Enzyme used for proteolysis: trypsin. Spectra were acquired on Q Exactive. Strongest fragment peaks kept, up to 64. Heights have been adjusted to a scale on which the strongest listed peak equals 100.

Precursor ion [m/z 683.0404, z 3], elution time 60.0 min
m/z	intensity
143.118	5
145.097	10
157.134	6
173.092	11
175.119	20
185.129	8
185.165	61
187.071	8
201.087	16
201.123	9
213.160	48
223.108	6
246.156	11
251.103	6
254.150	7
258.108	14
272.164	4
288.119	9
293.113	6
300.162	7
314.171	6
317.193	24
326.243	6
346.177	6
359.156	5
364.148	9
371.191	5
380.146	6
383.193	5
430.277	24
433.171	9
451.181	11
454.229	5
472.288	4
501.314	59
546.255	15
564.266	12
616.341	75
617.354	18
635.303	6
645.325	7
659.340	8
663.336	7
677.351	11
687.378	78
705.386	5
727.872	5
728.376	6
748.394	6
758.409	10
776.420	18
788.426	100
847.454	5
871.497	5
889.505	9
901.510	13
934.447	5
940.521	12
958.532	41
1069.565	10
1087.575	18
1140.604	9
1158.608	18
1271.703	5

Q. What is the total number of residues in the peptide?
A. Residues: 20.

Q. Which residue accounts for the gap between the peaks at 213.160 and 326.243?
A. The interval measures 113.083 and matches leucine or isoleucine (L/I), residue mass 113.084.

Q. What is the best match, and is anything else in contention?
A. LVLSYEALAEGLTADAIAAR
How sure: 99%
Close rivals: none

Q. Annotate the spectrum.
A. 788.426 [y8], 687.378 [y7], 616.341 [y6], 185.165 [a2], 501.314 [y5], 213.160 [b2], 958.532 [y10], 317.193 [y3], 430.277 [y4], 175.119 [y1], 1158.608 [y12], 1087.575 [y11], 776.420 [b7], 201.087 [internal EA], 258.108 [internal AEG], 901.510 [y9], 940.521 [y10-H2O], 173.092 [internal TA], 451.181 [internal SYEA], 246.156 [y2], 1069.565 [y11-H2O], 145.097 [internal TA-CO], 758.409 [b7-H2O], 364.148 [internal YEA], 889.505 [b8], 1140.604 [y12-H2O], 201.123 [internal LS], 288.119 [internal TAD], 185.129 [internal AL], 187.071 [internal EG], 380.146 [internal SYE], 326.243 [b3], 251.103 [internal SY], 728.376 [y15-NH3^2+ iso1], 293.113 [internal YE], 223.108 [internal SY-CO], 314.171 [internal EAL], 157.134 [internal AL-CO], 371.191 [internal LAEG], 359.156 [internal TADA], 1271.703 [y13], 871.497 [b8-H2O], 727.872 [y15-NH3^2+], 705.386 [b6]